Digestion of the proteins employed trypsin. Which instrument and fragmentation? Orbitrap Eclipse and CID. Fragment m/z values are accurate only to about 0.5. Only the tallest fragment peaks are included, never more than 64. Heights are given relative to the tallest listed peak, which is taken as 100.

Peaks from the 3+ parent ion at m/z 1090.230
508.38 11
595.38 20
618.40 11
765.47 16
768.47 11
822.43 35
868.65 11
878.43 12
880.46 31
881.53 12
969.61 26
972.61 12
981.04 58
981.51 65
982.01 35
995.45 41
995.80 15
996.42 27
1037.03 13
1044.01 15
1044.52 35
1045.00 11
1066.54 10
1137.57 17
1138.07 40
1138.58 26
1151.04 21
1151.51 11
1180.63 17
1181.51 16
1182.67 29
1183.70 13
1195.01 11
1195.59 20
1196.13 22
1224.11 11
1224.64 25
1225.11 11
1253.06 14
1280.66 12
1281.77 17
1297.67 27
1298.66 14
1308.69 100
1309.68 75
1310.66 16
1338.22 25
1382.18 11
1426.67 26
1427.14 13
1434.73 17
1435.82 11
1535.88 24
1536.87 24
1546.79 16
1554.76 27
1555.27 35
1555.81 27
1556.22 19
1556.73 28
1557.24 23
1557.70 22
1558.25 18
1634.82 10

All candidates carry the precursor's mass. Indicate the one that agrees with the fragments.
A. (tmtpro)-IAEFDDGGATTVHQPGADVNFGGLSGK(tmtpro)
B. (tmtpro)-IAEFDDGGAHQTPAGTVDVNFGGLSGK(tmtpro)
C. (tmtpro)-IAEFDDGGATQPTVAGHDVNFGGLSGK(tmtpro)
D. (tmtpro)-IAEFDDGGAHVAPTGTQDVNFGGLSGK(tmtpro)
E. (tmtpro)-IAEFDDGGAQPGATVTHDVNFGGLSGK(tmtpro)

E, sequence (tmtpro)-IAEFDDGGAQPGATVTHDVNFGGLSGK(tmtpro).

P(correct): 0.99
Peak annotations: y2 +GK(tmtpro) at 508.38; y3 +S at 595.38; y6 +GGL at 822.43; y7 +F at 969.61; y9 +VN at 1182.67; y10 +D at 1297.67; y11 +H at 1434.73; y12 +T at 1535.88; y12(2+) at 768.47; y14(2+) +TV at 868.65; y17(2+) +PGA at 981.51; y21(2+) at 1138.07; y22(2+) +D at 1195.59; y26(2+) at 1426.67; b3 +(tmtpro)-IAE at 618.40; b5 +FD at 880.46; b6 +D at 995.45; b9 +GGA at 1180.63; b10 +Q at 1308.69; b18(2+) at 1044.01; b20(2+) +VN at 1151.04; b21(2+) +F at 1224.11; y8-17 at 1066.54; y5 or b4 at 765.47; b22(2+) or y23(2+) at 1253.06; y10-17 or a10 at 1280.66; y13 or b14 at 1634.82; b5 13C at 881.53; b9 13C at 1181.51; y9 13C at 1183.70; y10 13C at 1298.66; b10 13C at 1309.68; y11 13C at 1435.82; y12 13C at 1536.87